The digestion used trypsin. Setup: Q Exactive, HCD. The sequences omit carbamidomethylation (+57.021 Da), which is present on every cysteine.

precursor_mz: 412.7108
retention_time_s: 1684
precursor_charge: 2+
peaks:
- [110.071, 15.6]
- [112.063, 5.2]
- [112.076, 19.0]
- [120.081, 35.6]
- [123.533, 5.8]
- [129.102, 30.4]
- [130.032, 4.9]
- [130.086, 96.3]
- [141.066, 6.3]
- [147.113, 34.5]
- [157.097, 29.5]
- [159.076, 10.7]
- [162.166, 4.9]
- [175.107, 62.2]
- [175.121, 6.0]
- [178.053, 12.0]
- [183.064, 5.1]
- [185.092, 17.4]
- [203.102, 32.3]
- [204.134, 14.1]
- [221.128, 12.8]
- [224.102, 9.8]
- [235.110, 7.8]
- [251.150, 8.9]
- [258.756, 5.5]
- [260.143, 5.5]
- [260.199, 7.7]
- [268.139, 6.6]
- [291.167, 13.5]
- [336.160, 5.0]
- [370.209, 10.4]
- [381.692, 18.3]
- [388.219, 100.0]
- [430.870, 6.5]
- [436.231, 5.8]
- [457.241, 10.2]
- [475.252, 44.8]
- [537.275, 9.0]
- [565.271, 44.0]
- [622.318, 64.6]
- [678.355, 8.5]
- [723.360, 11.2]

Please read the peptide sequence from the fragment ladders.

Precursor record: m/z 412.7108 | charge 2+ | neutral mass 823.407 Da.

Start at 19.018 (water plus a proton) and follow the y series from the C-terminus:
y1 147.113: +128.095 = K
y2 204.134: +57.021 = G
y3 291.167: +87.033 = S
y4 388.219: +97.052 = P
y5 475.252: +87.033 = S
y6 622.318: +147.066 = F
y7 723.360: +101.042 = T
MH+ - last y ion: 101.05 = T

With a calculated mass of 823.408 Da, TTFSPSGK is the matched peptide.

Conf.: 0.99
Interpreted peaks: 120.08 immonium F, 129.10 y1-H2O, 130.09 y1-NH3, 147.11 y1, 175.11 a2, 185.09 b2-H2O, 203.10 b2, 204.13 y2, 235.11 int FS, 291.17 y3, 370.21 y4-H2O, 388.22 y4, 457.24 y5-H2O, 475.25 y5, 622.32 y6, 723.36 y7